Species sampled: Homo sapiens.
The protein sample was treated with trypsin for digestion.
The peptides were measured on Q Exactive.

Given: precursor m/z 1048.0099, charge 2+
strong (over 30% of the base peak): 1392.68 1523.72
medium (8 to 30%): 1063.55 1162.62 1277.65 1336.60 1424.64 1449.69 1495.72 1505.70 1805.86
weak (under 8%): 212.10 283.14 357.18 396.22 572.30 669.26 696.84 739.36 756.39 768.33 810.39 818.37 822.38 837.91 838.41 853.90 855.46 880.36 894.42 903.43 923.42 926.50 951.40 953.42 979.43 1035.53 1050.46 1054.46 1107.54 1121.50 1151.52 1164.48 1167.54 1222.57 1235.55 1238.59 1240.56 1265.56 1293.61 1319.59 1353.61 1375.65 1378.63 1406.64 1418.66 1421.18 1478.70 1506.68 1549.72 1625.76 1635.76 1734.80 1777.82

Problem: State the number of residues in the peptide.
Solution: Length: 21 residues.

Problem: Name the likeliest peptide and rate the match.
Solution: VADALTNAVAHVDDMPNALSA
Assignment confidence: very strong, 99%
Other possibilities: none

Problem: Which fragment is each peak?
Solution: y6 at 572.30 | y8 at 818.37 | y12 at 1240.56 | y16 at 1625.76 | b4 at 357.18 | b8 at 756.39 | b9 at 855.46 | b10 at 926.50 | b11 at 1063.55 | b12 at 1162.62 | b13 at 1277.65 | b14 at 1392.68 | b14(2+) at 696.84 | b15 at 1523.72 | b17 at 1734.80 | b18 at 1805.86 | b18(2+) at 903.43 | y11-H2O at 1151.52 | b8-NH3 at 739.36 | b14-NH3 at 1375.65 | b15-H2O at 1505.70 | b15-NH3 at 1506.68 | b18-H2O(2+) at 894.42 | a15 at 1495.72 | PN internal at 212.10 | PNA internal at 283.14 | PNAL internal at 396.22